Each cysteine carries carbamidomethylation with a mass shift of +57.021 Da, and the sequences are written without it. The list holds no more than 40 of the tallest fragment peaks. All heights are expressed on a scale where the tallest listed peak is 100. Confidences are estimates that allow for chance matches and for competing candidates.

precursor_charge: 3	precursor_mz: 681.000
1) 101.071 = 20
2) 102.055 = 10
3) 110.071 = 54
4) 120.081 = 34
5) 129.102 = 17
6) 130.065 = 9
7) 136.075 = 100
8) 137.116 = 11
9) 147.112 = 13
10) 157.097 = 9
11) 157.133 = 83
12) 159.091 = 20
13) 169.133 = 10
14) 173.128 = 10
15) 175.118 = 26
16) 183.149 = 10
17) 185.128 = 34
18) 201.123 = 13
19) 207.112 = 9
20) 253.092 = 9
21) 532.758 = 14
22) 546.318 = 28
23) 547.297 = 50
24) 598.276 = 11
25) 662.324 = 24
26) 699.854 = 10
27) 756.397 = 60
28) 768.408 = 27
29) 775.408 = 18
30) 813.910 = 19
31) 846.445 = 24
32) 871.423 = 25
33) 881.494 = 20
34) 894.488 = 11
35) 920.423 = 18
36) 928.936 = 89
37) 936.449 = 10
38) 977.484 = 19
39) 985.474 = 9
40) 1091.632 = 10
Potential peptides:
* ALDDDIRHQMALDWVSR 99%
Modified residues: none; Elemental formula: C87H137N27O28S; Calculated monoisotopic mass: 2039.9847 Da; Explained intensity: 64%; Cleavages seen: 13 of 16; Protein match: LIX1-like protein (LIX1L, Q8IVB5); Protein positions: 267-283; Species: Homo sapiens
Fragment matches: 101.071 = Imm-Q | 110.071 = Imm-H | 157.133 = a2 | 159.091 = Imm-W | 175.118 = y1 | 185.128 = b2 | 532.758 = b9^2+ | 547.297 = y4 | 598.276 = b10^2+ | 662.324 = y5 | 699.854 = y11^2+ | 756.397 = y12^2+ | 775.408 = y6 | 813.910 = y13^2+ | 846.445 = y7 | 871.423 = y14^2+ | 920.423 = y15-17^2+ | 928.936 = y15^2+ | 936.449 = b8 | 977.484 = y8 | 985.474 = y16^2+

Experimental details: Species sampled: Homo sapiens. Sample conditions: strain: HEK293; material: cells; extract: total proteome; method: SILAC labelling; fraction: 05. Proteins were cut into peptides with trypsin. The method of fragmentation was HCD.